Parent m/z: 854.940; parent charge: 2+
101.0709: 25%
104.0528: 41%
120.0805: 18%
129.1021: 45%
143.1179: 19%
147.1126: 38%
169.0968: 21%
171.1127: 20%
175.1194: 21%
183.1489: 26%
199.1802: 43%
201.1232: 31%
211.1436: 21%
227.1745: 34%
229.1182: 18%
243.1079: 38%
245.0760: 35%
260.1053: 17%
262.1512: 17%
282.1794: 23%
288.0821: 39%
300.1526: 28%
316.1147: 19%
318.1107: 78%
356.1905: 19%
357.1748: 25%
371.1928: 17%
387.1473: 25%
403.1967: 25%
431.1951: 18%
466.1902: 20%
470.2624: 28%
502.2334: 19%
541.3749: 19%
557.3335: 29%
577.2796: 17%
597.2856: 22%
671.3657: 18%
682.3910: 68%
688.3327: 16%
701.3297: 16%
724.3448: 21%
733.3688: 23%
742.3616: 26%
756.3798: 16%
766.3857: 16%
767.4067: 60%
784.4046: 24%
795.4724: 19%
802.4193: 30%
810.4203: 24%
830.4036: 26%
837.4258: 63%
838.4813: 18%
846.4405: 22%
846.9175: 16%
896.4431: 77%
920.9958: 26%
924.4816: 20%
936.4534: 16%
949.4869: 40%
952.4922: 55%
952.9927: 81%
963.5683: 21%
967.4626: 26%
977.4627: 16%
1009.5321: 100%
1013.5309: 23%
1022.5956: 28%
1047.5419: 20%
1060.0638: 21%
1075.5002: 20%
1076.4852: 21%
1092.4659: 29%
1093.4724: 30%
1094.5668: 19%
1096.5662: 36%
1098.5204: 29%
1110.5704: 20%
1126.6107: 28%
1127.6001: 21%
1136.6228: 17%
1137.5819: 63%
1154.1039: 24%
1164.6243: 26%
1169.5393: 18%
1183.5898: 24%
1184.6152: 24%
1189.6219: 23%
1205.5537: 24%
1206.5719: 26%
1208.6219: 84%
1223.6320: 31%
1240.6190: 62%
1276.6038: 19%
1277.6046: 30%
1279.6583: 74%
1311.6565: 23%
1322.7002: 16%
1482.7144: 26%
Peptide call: LLGNAGSFFMNPVVSR
Confidence: very likely
Modifications: none
Backbone bonds with an ion: 10 of 15
Observed mass: 1707.865 Da
Fragment matches:
175.1194,y1
262.1512,y2
557.3335,y5
802.4193,y7
949.4869,y8
1096.5662,y9
1183.5898,y10
1240.6190,y11
1311.6565,y12
1482.7144,y14
227.1745,b2
784.4046,y7-H2O
199.1802,a2
846.4405,precursor-NH3++
104.0528,immonium M
120.0805,immonium F
Looks chimeric with: MADIAAQLEGTAYVTR (2+), giving b3 318.1107, b4 431.1951, b5 502.2334, b7 701.3297, y7 767.4067, y8 896.4431, y9 1009.5321, y10 1137.5819, y11 1208.6219, y12 1279.6583

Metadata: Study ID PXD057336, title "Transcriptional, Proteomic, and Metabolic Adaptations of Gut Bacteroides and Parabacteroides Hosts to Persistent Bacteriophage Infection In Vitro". Enzyme: trypsin. Mass spectrometer: Orbitrap Exploris 480. Fragmentation method: HCD.